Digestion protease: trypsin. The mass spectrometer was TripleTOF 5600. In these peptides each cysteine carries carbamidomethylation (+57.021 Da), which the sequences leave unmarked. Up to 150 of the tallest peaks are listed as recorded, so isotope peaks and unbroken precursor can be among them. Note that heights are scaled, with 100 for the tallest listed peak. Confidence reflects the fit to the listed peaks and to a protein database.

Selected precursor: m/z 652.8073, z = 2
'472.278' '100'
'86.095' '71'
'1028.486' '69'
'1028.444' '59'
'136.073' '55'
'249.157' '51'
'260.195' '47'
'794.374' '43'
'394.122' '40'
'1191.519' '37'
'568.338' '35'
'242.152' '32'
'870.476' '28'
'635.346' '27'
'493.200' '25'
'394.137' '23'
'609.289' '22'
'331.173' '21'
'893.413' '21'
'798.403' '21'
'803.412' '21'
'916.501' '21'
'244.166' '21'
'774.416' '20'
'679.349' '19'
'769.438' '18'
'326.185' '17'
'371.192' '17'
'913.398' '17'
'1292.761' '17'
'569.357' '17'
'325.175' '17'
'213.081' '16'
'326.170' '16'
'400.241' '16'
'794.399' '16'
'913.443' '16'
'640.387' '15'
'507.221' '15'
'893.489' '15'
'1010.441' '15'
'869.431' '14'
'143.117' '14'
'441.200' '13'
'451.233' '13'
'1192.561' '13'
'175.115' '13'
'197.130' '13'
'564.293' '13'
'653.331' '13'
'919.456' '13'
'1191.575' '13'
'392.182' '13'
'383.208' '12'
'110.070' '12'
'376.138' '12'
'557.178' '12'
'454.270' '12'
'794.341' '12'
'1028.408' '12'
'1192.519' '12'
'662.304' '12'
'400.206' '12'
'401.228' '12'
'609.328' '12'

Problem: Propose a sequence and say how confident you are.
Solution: IYDDYYPDLK, 99%

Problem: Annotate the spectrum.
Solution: 86.095 is imm. L/I, 136.073 is imm. Y, 249.157 is a2, 260.195 is y2, 326.170 is PDL internal, 392.182 is b3, 394.122 is YDD internal, 454.270 is y4-H2O, 472.278 is y4, 635.346 is y5, 798.403 is y6, 913.443 is y7, 1010.441 is y8-H2O, 1028.444 is y8, 1191.519 is y9, 1192.519 is y9 isotope